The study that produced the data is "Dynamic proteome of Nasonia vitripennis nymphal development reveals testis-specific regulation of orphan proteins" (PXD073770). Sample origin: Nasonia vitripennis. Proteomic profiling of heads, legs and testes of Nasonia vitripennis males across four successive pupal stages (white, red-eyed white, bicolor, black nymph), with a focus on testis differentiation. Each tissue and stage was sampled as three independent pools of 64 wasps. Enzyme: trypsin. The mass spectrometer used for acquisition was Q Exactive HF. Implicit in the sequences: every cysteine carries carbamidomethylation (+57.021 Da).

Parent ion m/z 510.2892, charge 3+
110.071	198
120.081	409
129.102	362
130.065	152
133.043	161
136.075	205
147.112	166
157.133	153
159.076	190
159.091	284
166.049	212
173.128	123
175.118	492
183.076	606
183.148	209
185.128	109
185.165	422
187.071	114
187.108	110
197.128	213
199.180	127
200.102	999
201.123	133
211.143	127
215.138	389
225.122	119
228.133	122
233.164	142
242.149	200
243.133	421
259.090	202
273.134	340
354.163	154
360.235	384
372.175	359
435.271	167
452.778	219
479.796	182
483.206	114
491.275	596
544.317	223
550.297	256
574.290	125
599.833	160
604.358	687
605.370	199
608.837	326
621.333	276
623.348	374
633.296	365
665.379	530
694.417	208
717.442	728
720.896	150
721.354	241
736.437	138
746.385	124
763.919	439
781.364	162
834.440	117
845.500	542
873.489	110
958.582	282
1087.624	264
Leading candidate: AQLEELQLLMGKR
Reliability: very high
PTMs: none | Formula: C66H117N19O20S | Monoisotopic mass: 1527.8443 Da | Precursor error: +1.0 ppm | Observed mass: 1527.846 Da | Order not fixed by the main ion series: A1-Q2, G11-K12
Ions assigned:
110.071	198 "unassigned"
120.081	409 "unassigned"
129.102	362 "unassigned"
130.065	152 "unassigned"
133.043	161 "unassigned"
136.075	205 "unassigned"
147.112	166 "unassigned"
157.133	153 "unassigned"
159.076	190 "unassigned"
159.091	284 "unassigned"
166.049	212 "unassigned"
173.128	123 "unassigned"
175.118	492 "y1+"
183.076	606 "b2-NH3+"
183.148	209 "unassigned"
185.128	109 "unassigned"
185.165	422 "unassigned"
187.071	114 "unassigned"
187.108	110 "unassigned"
197.128	213 "unassigned"
199.180	127 "unassigned"
200.102	999 "b2+"
201.123	133 "unassigned"
211.143	127 "unassigned"
215.138	389 "internal LE-CO"
225.122	119 "internal LE-H2O"
228.133	122 "unassigned"
233.164	142 "unassigned"
242.149	200 "internal QL"
243.133	421 "internal LE"
259.090	202 "internal EE"
273.134	340 "unassigned"
354.163	154 "internal LEE-H2O"
360.235	384 "y3+"
372.175	359 "internal LEE"
435.271	167 "unassigned"
452.778	219 "unassigned"
479.796	182 "y8++"
483.206	114 "unassigned"
491.275	596 "y4+"
544.317	223 "y9++"
550.297	256 "unassigned"
574.290	125 "unassigned"
599.833	160 "y10-H2O++"
604.358	687 "y5+"
605.370	199 "unassigned"
608.837	326 "y10++"
621.333	276 "unassigned"
623.348	374 "unassigned"
633.296	365 "unassigned"
665.379	530 "y11++"
694.417	208 "unassigned"
717.442	728 "y6+"
720.896	150 "y12-NH3++"
721.354	241 "unassigned"
736.437	138 "unassigned"
746.385	124 "unassigned"
763.919	439 "unassigned"
781.364	162 "unassigned"
834.440	117 "unassigned"
845.500	542 "y7+"
873.489	110 "unassigned"
958.582	282 "y8+"
1087.624	264 "y9+"